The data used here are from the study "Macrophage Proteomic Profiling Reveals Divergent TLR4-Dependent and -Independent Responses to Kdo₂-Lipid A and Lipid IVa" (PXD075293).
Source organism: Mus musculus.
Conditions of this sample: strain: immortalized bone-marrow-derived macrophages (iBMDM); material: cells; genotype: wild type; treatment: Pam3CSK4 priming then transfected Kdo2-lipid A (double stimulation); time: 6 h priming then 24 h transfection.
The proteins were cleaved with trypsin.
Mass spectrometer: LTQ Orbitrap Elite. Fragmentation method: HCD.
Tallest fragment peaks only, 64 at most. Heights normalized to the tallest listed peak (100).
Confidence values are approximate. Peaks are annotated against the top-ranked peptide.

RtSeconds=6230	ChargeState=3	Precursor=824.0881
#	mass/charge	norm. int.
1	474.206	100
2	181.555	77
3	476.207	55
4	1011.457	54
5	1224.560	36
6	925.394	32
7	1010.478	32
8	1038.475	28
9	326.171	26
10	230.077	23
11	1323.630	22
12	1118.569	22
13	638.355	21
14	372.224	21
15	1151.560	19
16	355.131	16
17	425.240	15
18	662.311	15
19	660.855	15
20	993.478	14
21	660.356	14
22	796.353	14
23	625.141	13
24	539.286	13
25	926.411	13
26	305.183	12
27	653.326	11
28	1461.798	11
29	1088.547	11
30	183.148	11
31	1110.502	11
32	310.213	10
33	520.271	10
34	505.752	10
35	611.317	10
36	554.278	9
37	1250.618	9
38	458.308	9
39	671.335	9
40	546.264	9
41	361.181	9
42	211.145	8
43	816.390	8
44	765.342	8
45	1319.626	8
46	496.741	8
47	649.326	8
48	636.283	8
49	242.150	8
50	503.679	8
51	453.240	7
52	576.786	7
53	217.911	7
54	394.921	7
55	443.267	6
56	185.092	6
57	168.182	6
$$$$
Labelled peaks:
b2: 242.150
y3: 305.183
int PLV: 310.213
b4-NH3: 453.240
y6: 520.271
b5-H2O: 539.286
b6-H2O: 653.326
b6: 671.335
y8: 796.353
y9: 925.394
b9: 1010.478
y10: 1038.475
y11: 1151.560
y12: 1250.618
Candidate: QLIDSNPNQPLVILEM(+15.99)ESGASAK (0.99)
Mass error: +0.1 ppm | Bond coverage: 10 of 22 | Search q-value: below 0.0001 | Observed mass: 2469.242 Da | Order not shown by the fragments: Q1-L2, I3-N6, P7-Q9, P10-L11, M16-E17, S18-A20, S21-K23